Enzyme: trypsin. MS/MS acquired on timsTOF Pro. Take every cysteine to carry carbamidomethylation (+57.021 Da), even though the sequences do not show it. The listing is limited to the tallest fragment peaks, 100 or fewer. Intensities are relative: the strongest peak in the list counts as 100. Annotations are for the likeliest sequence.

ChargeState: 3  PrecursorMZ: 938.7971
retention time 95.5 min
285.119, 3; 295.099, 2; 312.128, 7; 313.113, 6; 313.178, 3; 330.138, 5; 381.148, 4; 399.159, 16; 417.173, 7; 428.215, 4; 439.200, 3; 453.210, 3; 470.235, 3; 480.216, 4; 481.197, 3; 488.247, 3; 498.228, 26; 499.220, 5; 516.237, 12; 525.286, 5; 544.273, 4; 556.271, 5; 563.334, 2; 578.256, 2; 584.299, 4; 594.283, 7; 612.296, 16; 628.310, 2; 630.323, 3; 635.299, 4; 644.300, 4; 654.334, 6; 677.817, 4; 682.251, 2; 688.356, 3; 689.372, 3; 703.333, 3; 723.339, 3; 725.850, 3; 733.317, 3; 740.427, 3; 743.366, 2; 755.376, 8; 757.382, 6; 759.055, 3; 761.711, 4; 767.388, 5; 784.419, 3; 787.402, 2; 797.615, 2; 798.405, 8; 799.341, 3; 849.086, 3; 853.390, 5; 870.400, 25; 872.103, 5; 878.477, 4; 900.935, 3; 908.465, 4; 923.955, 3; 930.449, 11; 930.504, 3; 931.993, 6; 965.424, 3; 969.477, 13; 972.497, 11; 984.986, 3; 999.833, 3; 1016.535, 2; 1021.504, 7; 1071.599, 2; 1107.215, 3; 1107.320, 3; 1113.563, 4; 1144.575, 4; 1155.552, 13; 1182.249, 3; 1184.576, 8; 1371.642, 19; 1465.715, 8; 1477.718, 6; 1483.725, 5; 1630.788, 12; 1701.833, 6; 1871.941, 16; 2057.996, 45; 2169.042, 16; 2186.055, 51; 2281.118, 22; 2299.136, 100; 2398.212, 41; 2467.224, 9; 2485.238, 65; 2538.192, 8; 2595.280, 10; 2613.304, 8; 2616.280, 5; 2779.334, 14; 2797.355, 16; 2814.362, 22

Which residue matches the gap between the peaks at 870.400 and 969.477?
The separation is 99.077, consistent with valine (V) at residue mass 99.068.

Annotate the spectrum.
{"b3-H2O": 312.128, "b3-NH3": 313.113, "b3": 330.138, "int. ENH": 381.148, "b4-H2O": 399.159, "b4": 417.173, "int. LQDA": 428.215, "int. ENHV": 480.216, "a5": 488.247, "b5-H2O": 498.228, "b5-NH3": 499.220, "b5": 516.237, "y4": 525.286, "b6-NH3": 612.296, "y10²⁺": 635.299, "y5": 654.334, "y6": 755.376, "b7": 757.382, "y7-NH3": 853.390, "y7": 870.400, "y8": 969.477, "b11": 1113.563, "y9": 1155.552, "b12": 1184.576, "y12-H2O": 1465.715, "y12": 1483.725, "y13": 1630.788, "y14": 1701.833, "y16": 1871.941, "y18": 2057.996, "y19-NH3": 2169.042, "y19": 2186.055, "y20-H2O": 2281.118, "y20": 2299.136, "y21": 2398.212, "y22-H2O": 2467.224, "y22": 2485.238, "y23-H2O": 2595.280, "y23": 2613.304, "precursor": 2814.362}

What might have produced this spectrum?
NSQSVLQDAGLAFITNWVDTENHVR
ID confidence: very strong

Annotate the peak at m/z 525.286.
Ion y4 is the peak at m/z 525.286: the last 4 residues (NHVR), charge 1+.

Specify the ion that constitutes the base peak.
The identity of the m/z 2299.136 peak is y20: the last 20 residues (LQDAGLAFITNWVDTENHVR), charge 1+.

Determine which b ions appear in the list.
b3, b4, b5, b7, b11 and b12.